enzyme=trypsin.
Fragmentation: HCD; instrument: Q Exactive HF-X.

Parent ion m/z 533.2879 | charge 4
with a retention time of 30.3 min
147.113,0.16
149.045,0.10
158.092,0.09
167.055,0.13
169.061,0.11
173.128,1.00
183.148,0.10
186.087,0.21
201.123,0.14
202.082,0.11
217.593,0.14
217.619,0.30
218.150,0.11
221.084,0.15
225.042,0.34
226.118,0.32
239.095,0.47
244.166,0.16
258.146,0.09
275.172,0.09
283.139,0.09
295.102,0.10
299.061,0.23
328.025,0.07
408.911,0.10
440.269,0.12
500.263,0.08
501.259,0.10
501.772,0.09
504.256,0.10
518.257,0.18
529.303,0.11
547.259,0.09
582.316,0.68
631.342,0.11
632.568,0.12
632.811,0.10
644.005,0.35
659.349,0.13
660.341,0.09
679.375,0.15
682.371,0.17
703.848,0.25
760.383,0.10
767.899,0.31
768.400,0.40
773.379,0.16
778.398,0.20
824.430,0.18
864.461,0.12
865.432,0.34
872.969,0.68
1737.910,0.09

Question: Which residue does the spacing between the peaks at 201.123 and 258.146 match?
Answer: Gap 57.023: glycine (G), residue mass 57.021.

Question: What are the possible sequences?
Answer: {"SLGQPIKTRFQESEERPK": 0.99}

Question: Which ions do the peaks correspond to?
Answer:
173.128: a2
872.969: y14²⁺
582.316: y14³⁺
768.400: y12²⁺+i
644.005: y16³⁺
226.118: internal-QP
767.899: y12²⁺
703.848: y11²⁺
186.087: internal-GQ
824.430: y13²⁺
147.113: y1
244.166: y2
201.123: b2
864.461: y14-NH3²⁺
529.303: y4
283.139: internal-GQP
258.146: b3
158.092: internal-GQ-CO

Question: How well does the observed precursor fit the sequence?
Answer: The error is -0.2 ppm relative to the theoretical m/z of 533.2880.

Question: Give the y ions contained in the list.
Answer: y1, y2, y4, y11, y12, y13, y14 and y16.

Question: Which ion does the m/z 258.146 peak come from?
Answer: m/z 258.146 is due to b3, that is, the first 3 residues (SLG), charge 1+.